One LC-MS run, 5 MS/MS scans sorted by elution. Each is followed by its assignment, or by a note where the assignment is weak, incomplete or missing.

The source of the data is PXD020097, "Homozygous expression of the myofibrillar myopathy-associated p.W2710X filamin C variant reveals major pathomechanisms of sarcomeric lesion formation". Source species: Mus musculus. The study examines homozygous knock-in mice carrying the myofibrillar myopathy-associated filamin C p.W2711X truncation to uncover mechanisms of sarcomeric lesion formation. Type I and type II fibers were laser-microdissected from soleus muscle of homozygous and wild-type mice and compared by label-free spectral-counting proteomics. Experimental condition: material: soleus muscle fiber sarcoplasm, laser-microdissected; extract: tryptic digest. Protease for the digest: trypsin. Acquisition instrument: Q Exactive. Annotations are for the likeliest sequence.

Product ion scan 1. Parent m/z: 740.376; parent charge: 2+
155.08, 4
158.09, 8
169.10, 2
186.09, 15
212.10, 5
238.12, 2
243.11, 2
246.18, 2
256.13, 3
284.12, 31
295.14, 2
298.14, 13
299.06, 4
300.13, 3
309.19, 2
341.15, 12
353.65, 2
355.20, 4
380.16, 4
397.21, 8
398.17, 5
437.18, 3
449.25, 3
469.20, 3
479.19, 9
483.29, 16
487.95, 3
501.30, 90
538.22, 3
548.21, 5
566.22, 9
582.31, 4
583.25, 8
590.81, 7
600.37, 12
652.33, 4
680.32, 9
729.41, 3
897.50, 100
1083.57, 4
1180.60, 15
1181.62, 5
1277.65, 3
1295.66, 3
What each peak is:
m/z 246.18: y(2) +VK
m/z 501.30: y(5) +PGT
m/z 600.37: y(6) +V
m/z 729.41: y(7) +E
m/z 897.50: y(9) +PA
m/z 449.25: y(9)^2+
m/z 1083.57: y(11) +GE
m/z 590.81: y(12)^2+ +P
m/z 186.09: b(2) +NA
m/z 243.11: b(3) +G
m/z 300.13: b(4) +G
m/z 583.25: b(7) +PGE
m/z 483.29: y(5)-H2O
m/z 380.16: b(5)-NH3
m/z 437.18: b(6)-NH3
m/z 566.22: b(7)-NH3
m/z 158.09: a(2)
m/z 155.08: int. GP
m/z 169.10: int. PA
m/z 212.10: int. GGP
m/z 238.12: int. PGT-H2O
m/z 256.13: int. PGT
m/z 284.12: int. PGE
m/z 298.14: int. EPA
m/z 341.15: int. GPGE
m/z 355.20: int. VPGT
m/z 397.21: int. PAEV
Ranking:
* NAGGPGEPAEVPGTVK, 99%
Matched intensity: 82%; Order not shown by the fragments: N1-A2, G6-E7, P8-A9, P12-T14, V15-K16

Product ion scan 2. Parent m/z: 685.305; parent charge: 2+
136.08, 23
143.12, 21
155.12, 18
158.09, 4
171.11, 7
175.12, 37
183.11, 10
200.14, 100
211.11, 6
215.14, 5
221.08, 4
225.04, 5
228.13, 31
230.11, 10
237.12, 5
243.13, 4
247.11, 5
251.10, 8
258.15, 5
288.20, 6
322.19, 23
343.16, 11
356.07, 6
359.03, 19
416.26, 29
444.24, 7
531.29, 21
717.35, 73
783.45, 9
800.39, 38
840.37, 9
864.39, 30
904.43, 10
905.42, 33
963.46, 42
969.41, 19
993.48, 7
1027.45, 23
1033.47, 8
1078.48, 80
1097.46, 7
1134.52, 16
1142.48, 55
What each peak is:
m/z 175.12: y(1) +R
m/z 288.20: y(2) +L
m/z 416.26: y(3) +Q
m/z 531.29: y(4) +D
m/z 717.35: y(6) +GE
m/z 864.39: y(7) +M[Oxidation]
m/z 1027.45: y(8) +Y
m/z 1142.48: y(9) +D
m/z 228.13: b(2) +NI
m/z 343.16: b(3) +D
m/z 158.09: y(1)-NH3
m/z 800.39: y(7)-CH4SO
m/z 963.46: y(8)-CH4SO
m/z 1078.48: y(9)-CH4SO
m/z 211.11: b(2)-NH3
m/z 200.14: a(2)
m/z 136.08: imm(Y)
Ranking:
* NIDYM[Oxidation]GEDQLR, 99%
Matched intensity: 68%; Order not shown by the fragments: N1-I2, G6-E7

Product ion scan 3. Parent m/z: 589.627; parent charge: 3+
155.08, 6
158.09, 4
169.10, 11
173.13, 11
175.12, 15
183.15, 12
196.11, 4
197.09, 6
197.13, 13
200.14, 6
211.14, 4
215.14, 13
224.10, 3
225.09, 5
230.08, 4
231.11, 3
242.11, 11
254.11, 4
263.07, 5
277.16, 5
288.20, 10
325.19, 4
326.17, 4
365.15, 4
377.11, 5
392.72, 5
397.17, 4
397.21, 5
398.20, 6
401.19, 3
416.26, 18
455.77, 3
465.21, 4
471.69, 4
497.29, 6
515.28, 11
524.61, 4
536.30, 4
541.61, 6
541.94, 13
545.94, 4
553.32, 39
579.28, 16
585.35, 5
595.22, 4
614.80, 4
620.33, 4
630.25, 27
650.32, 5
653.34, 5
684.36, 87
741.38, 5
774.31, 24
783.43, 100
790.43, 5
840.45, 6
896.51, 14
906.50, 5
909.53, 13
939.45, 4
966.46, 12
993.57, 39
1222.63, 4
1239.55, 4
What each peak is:
m/z 175.12: y(1) +R
m/z 288.20: y(2) +L
m/z 416.26: y(3) +Q
m/z 553.32: y(4) +H
m/z 277.16: y(4)^2+
m/z 684.36: y(5) +M
m/z 783.43: y(6) +V
m/z 896.51: y(7) +L
m/z 993.57: y(8) +P
m/z 497.29: y(8)^2+
m/z 1222.63: y(10) +DN
m/z 541.61: y(14)^3+
m/z 242.11: b(2) +[Carbamidomethyl]-SP
m/z 398.20: b(4) +GV
m/z 774.31: b(7) +M[Oxidation]DN
m/z 158.09: y(1)-NH3
m/z 536.30: y(4)-NH3
m/z 224.10: b(2)-H2O
m/z 155.08: int. PG
m/z 183.15: int. PL-CO
m/z 211.14: int. PL
m/z 230.08: int. DN
m/z 263.07: int. M[Oxidation]D
m/z 325.19: int. NPL
m/z 377.11: int. M[Oxidation]DN
m/z 397.17: int. MHQ
m/z 401.19: int. PGVM[Oxidation]
m/z 630.25: int. PGVM[Oxidation]DN
Ranking:
* [Carbamidomethyl]-SPGVM[Oxidation]DNPLVMHQLR, 70%

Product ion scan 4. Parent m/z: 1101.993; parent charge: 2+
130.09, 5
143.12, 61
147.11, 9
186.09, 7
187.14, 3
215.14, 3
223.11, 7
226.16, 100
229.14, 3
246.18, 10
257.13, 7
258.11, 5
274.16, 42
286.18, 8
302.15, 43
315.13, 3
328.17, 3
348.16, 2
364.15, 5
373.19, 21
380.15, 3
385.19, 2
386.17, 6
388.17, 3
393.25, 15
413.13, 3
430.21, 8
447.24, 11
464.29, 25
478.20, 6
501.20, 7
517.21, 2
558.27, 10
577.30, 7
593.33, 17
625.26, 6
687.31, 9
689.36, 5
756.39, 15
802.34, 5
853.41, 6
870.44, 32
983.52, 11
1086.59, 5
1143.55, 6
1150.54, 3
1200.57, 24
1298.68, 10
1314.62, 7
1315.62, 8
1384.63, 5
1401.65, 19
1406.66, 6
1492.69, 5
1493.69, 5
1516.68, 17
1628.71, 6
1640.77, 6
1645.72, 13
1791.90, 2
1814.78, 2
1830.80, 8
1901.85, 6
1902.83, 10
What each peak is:
m/z 147.11: y(1) +K
m/z 246.18: y(2) +V
m/z 393.25: y(3) +F
m/z 464.29: y(4) +A
m/z 593.33: y(5) +E
m/z 756.39: y(6) +Y
m/z 870.44: y(7) +N
m/z 983.52: y(8) +I
m/z 1143.55: y(9) +C[Carbamidomethyl]
m/z 1200.57: y(10) +G
m/z 1314.62: y(11) +N
m/z 1401.65: y(12) +S
m/z 1516.68: y(13) +D
m/z 1645.72: y(14) +E
m/z 1830.80: y(16) +GQ
m/z 1901.85: y(17) +A
m/z 302.15: b(2) +[Carbamidomethyl]-LM
m/z 373.19: b(3) +A
m/z 430.21: b(4) +G
m/z 558.27: b(5) +Q
m/z 687.31: b(6) +E
m/z 802.34: b(7) +D
m/z 130.09: y(1)-NH3
m/z 853.41: y(7)-NH3
m/z 1384.63: y(12)-NH3
m/z 143.12: a(1)
m/z 274.16: a(2)
m/z 186.09: int. GQ
m/z 257.13: int. AGQ
m/z 258.11: int. QE
m/z 315.13: int. GQE
m/z 348.16: int. EAF
m/z 364.15: int. YEA
m/z 386.17: int. AGQE
m/z 388.17: int. C[Carbamidomethyl]IN
m/z 478.20: int. NYEA
m/z 1315.62: y(11) isotope
Ranking:
* [Carbamidomethyl]-LMAGQEDSNGC[Carbamidomethyl]INYEAFVK, 65%
* LM[Carbamidomethyl]AGQEDSNGC[Carbamidomethyl]INYEAFVK, 10%

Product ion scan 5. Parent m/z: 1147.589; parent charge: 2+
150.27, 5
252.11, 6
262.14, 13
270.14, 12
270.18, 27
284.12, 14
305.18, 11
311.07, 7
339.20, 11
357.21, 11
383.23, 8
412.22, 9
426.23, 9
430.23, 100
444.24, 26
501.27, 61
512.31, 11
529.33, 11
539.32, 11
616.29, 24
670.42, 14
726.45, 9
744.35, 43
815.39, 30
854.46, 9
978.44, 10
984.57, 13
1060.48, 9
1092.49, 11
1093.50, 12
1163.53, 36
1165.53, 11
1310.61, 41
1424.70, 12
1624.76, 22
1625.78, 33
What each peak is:
m/z 262.14: y(2) +DK
m/z 430.23: y(4) +PA
m/z 501.27: y(5) +A
m/z 616.29: y(6) +D
m/z 744.35: y(8) +GA
m/z 815.39: y(9) +A
m/z 978.44: y(10) +Y
m/z 1092.49: y(11) +N
m/z 1163.53: y(12) +A
m/z 1310.61: y(13) +F
m/z 1624.76: y(16) +SNL
m/z 444.24: b(4)
m/z 670.42: b(6) +LL
m/z 984.57: b(9) +SNL
m/z 412.22: y(4)-H2O
m/z 270.14: b(3)-H2O
m/z 426.23: b(4)-H2O
m/z 539.32: b(5)-H2O
m/z 854.46: b(8)-NH3
m/z 270.18: int. LK[Formyl]
m/z 284.12: int. DAP
m/z 339.20: int. SLK[Formyl]-H2O
m/z 357.21: int. SLK[Formyl]
m/z 1093.50: y(11) isotope
Ranking:
* SSLK[Formyl]LLSNLFANYAGADAPADK, 90%
Matched intensity: 81%; Order not shown by the fragments: S1-K4, S7-L9, G15-A16, P19-A20, D21-K22